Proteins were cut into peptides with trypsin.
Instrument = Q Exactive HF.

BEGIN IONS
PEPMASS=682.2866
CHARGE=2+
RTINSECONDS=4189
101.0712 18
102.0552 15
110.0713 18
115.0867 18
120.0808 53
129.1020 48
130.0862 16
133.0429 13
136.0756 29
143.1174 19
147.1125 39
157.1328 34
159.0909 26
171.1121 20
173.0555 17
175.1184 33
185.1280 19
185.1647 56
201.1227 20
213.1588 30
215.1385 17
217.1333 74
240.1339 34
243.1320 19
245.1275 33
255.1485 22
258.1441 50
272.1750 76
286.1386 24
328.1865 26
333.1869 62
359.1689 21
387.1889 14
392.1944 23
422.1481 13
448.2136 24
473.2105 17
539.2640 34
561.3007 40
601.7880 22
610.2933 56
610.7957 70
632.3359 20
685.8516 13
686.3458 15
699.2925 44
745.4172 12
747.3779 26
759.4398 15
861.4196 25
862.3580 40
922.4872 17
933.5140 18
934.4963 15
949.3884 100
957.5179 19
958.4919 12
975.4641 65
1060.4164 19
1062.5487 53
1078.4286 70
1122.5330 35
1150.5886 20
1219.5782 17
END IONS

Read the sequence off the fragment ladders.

The precursor ion at m/z 682.2866 carries charge 2+, so its neutral mass is 1362.559 Da.

y series, C-terminal end first, starting from the mass of water plus a proton (19.018):
y1 147.1125: +128.0947 = K
y3 392.1944: +245.0819 = perhaps M + N (order unknown)
y4 539.2640: +147.0696 = F
y5 699.2925: +160.0285 = C(+57.02)
y6 862.3580: +163.0655 = Y
y7 949.3884: +87.0304 = S
y8 1078.4286: +129.0402 = E
From the final y ion to the full peptide (MH+): 285.14 = perhaps E + R, or V + W (order unknown)

b ladder as read from the N-terminus, with a proton (1.007) as the base:
b2 173.0555: +172.0482 = perhaps D + G (order unknown)
b3 286.1386: +113.0831 = L/I

From these steps alone: (172.0482 Da)LESYC[+57.0215]F(245.0819 Da)K. Mass does not tell L from I, so L stands for either.

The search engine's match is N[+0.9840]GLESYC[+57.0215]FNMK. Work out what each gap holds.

172.0482: N[+0.9840]G, 172.048 by calculation
245.0819: NM, 245.083 by calculation
The whole peptide comes to 1362.558 Da, against 1362.559 measured.

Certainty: very strong, 98%
Fragment annotation: y1 +K 147.11 | y3 +NM 392.19 | y4 +F 539.26 | y5 +C[+57.0215] 699.29 | y6 +Y 862.36 | y7 +S 949.39 | y8 +E 1078.43 | b2 +N[+0.9840]G 173.06 | b3 +L 286.14 | y1-H2O 129.10 | y1-NH3 130.09 | y8-H2O 1060.42 | a3 258.14 | internal-GLES 387.19 | internal-C[+57.0215]FN 422.15 | Imm-E 102.06 | Imm-F 120.08 | Imm-C(cam) 133.04 | Imm-Y 136.08